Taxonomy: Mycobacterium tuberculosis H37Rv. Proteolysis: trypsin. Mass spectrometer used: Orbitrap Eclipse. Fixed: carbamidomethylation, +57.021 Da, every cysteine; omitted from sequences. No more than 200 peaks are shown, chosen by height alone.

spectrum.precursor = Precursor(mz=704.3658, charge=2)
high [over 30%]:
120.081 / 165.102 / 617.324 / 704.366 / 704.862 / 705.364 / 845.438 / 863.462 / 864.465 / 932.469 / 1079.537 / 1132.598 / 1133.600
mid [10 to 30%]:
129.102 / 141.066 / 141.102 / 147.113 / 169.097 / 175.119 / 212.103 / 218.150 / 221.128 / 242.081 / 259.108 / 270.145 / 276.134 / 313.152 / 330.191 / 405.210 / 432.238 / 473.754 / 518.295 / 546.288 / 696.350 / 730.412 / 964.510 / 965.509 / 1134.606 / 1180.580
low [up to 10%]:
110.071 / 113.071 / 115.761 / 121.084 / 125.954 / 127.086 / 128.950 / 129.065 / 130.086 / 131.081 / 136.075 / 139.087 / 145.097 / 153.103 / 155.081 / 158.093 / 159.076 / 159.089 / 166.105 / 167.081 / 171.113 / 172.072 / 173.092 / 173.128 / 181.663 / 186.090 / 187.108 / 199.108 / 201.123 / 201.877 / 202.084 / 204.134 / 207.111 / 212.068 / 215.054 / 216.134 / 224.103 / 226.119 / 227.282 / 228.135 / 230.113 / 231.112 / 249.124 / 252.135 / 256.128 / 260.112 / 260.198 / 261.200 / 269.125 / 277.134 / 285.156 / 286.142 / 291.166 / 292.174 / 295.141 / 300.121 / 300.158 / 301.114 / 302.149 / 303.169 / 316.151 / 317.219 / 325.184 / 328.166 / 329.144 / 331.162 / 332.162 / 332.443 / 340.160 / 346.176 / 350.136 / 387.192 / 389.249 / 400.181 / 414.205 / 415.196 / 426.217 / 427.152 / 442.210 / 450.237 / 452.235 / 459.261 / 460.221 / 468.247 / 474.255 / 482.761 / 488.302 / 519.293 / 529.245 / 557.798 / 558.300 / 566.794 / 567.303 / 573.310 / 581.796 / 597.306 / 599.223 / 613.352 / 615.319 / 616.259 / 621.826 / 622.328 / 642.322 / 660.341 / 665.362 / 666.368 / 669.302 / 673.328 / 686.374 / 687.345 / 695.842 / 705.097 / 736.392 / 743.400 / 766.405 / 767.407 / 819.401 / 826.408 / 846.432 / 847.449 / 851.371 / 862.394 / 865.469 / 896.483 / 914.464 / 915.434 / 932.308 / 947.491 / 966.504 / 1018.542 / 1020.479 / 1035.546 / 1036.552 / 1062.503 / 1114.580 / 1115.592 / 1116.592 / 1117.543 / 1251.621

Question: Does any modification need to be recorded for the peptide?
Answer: No, nothing to report.

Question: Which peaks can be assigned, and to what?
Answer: 120.08 (immonium F) | 704.37 (prec++) | 705.36 (prec++ M+2) | 704.86 (prec++ M+1) | 863.46 (y8+) | 1132.60 (y11+) | 1133.60 (y11+ M+1) | 864.47 (y8+ M+1) | 276.13 (b2+) | 270.15 (int. PAT) | 259.11 (b2-NH3+) | 964.51 (y9+) | 1134.61 (y11+ M+2) | 965.51 (y9+ M+1) | 432.24 (y8++) | 473.75 (y9-H2O++) | 518.30 (y5+) | 405.21 (y4+) | 147.11 (y1+) | 129.10 (y1-H2O+) | 1035.55 (y10+) | 665.36 (y6+) | 474.26 (y9-H2O++ M+1) | 865.47 (y8+ M+2) | 766.41 (y7+) | 121.08 (immonium F M+1) | 1036.55 (y10+ M+1) | 1115.59 (y11-H2O+ M+1) | 130.09 (y1-NH3+) | 1114.58 (y11-H2O+) | 346.18 (int. PTF) | 557.80 (y11-H2O++) | 482.76 (y9++) | 291.17 (y3+) | 621.83 (y12-H2O++) | 459.26 (int. PTFL) | 1116.59 (y11-H2O+ M+2) | 622.33 (y12-H2O++ M+1) | 252.14 (int. PAT-H2O) | 558.30 (y11-H2O++ M+1) | 666.37 (y6+ M+1) | 947.49 (y9-NH3+) | 300.16 (int. TPT) | 966.50 (y9+ M+2) | 328.17 (int. PTF-H2O) | 767.41 (y7+ M+1) | 468.25 (int. PATPT) | 187.11 (y2-NH3+) | 642.32 (b6+) | 260.11 (b2-NH3+ M+1) | 426.22 (b4-H2O+) | 204.13 (y2+)

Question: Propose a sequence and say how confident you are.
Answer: FQPATPTFLNSGK
Estimated probability: 99%
Likely also present: GTATFSDIANDVAK (2+, m/z 705.35): 159.08 (b2+) | 218.15 (y2+) | 230.11 (b3+) | 317.22 (y3+) | 331.16 (b4+) | 546.29 (y5+) | 617.32 (y6+) | 730.41 (y7+) | 845.44 (y8+) | 932.47 (y9+) | 1079.54 (y10+) | 1180.58 (y11+) | 1251.62 (y12+)